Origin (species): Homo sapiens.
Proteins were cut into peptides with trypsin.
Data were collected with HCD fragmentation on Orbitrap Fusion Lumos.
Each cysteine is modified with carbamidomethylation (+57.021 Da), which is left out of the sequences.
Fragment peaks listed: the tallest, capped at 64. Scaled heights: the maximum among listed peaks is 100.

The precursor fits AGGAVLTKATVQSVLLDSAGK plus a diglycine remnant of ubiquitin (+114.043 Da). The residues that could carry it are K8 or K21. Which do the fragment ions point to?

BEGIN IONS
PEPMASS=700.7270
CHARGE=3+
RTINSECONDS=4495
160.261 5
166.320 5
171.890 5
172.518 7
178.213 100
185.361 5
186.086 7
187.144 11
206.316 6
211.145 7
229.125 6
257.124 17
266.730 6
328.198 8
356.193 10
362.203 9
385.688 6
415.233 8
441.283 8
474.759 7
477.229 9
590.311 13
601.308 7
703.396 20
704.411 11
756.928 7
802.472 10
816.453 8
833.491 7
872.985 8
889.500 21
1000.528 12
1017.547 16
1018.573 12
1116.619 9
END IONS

The modification is on K8: AGGAVLTK(gg)ATVQSVLLDSAGK. Evidence: y7 at 703.396, y9 at 889.500 and y10 at 1017.547. Fits K8. Does not fit K21.

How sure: 99%
Explained peaks:
889.500: y9
703.396: y7
257.124: b4
1017.547: y10
590.311: y6
1000.528: y10-NH3
802.472: y8
356.193: b5
1116.619: y11
362.203: y4
477.229: y5
816.453: y15++
872.985: y16++
328.198: a5
756.928: y14-H2O++
186.086: b3